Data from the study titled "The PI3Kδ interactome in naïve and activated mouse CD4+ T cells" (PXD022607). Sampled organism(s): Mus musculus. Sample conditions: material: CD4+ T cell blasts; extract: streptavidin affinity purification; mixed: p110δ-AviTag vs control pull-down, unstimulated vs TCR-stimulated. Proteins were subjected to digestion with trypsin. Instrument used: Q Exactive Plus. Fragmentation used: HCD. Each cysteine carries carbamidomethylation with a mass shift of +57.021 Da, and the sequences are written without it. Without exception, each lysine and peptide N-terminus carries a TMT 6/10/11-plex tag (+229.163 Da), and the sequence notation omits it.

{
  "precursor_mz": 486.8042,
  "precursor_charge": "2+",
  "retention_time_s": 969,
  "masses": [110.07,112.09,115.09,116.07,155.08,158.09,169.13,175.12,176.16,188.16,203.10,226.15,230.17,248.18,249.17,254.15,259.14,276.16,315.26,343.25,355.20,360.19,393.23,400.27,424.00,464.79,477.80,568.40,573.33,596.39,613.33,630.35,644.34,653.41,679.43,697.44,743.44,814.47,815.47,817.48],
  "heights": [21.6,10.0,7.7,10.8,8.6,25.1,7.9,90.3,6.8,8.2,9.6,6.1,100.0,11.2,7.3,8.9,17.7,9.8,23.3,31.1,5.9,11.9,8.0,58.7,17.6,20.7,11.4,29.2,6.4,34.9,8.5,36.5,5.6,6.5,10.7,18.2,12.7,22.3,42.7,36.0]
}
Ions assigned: 175.12 is y1 +R, 276.16 is y2 +T, 573.33 is y5 +PVT, 630.35 is y6 +G, 343.25 is b1 +L, 400.27 is b2 +G, 596.39 is b4 +PV, 697.44 is b5 +T, 158.09 is y1-NH3, 259.14 is y2-NH3, 360.19 is y3-NH3, 613.33 is y6-NH3, 679.43 is b5-H2O, 315.26 is a1, 568.40 is a4, 477.80 is p-H2O++, 155.08 is int GP, 203.10 is int TT, 254.15 is int GPV, 355.20 is int GPVT, 112.09 is imm R-NH3, 230.17 is cleaved tag
Matches:
1) LGPVTTR - confident
Calculated monoisotopic mass: 971.5967 Da; Mass error: -2.9 ppm; Share of listed intensity explained: 69%; Cleavages seen: 5 of 6; Observed mass: 971.594 Da; Order not fixed by the main ion series: P3-V4